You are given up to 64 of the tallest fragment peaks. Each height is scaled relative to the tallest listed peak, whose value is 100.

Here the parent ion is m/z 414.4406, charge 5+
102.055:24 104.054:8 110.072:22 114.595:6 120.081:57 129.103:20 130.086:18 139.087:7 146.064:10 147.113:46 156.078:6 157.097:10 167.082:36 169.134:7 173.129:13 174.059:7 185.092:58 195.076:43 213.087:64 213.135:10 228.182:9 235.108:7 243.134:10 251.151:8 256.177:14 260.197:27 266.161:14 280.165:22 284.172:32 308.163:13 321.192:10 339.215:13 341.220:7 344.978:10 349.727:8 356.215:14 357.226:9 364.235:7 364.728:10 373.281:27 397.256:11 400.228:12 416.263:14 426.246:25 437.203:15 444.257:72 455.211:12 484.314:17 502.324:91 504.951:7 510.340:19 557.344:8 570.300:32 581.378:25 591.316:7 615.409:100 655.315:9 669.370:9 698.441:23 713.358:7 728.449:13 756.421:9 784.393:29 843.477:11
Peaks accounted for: {"b4": 444.257, "b2-NH3++": 120.081, "y1": 147.113, "y2": 284.172, "b4-H2O": 426.246, "y5": 581.378, "imm. H": 110.072, "y1-H2O": 129.103, "y4": 510.340, "y1-NH3": 130.086, "y2-H2O": 266.161, "a4": 416.263, "b2": 256.177, "y6-NH3++": 356.215, "y6": 728.449, "b3-H2O": 339.215, "y7": 843.477, "y3": 397.256, "y6++": 364.728, "b3": 357.226, "a2": 228.182, "y13++": 756.421, "b5": 557.344, "internal LIH": 364.235}
Best match: RVTSIADRLNVDFALIHK
Confidence in the match: 0.99
Mods: none
Calculated monoisotopic mass: 2067.1589 Da
Error: +3.7 ppm
Intensity explained: 37%
Bonds covered: 11 of 17
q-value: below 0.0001
Measured neutral mass: 2067.167 Da

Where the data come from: In terms of species, the sample is from Mus musculus. Sample details: strain: C57BL/10J; extract: SDS lysate, MED FASP LysC and trypsin digest. The enzyme used for digestion was trypsin. Recorded with HCD fragmentation (instrument: Q Exactive HF).